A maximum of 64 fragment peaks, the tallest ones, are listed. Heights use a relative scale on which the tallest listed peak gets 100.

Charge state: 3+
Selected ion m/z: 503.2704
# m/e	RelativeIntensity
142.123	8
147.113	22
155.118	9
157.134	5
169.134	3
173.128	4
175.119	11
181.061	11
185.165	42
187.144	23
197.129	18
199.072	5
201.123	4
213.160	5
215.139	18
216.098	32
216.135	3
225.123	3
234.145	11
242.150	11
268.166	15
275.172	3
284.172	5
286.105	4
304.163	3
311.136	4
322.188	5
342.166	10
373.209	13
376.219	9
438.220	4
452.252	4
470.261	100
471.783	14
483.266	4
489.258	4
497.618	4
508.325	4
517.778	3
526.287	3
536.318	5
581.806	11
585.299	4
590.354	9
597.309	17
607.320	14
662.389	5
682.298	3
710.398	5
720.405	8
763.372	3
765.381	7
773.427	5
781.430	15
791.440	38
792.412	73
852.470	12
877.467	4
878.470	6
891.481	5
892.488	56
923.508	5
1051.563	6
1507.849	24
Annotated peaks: b2 = 216.098, y1 = 147.113, y5 = 597.309, y7 = 781.430, y8 = 852.470, y11-NH3++ = 581.806, y10 = 1051.563, b2-NH3 = 199.072, y2 = 284.172, y6 = 710.398, y9 = 923.508, b5 = 585.299, y4 = 483.266, y10-NH3++ = 517.778, y10++ = 526.287
Likeliest peptide: SQLQQAAALNAQHK [0.99]
Mods: none | Monoisotopic mass: 1506.7903 Da | Share of listed intensity explained: 19% | Bond coverage: 10 of 13 | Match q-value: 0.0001 | From protein: Splicing factor ESS-2 homolog (Ess2, O70279) | Residues: 266-279 | Taxon: Mus musculus | Neutral mass: 1506.789 Da | Residues whose order the peaks leave open: S1-Q2, L3-Q4, A11-Q12

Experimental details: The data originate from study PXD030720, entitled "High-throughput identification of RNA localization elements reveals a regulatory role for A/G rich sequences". Taxonomy: Mus musculus. Proteins were digested with trypsin. MS used: Q Exactive HF. Note that fragments of known charge are reported as if singly charged.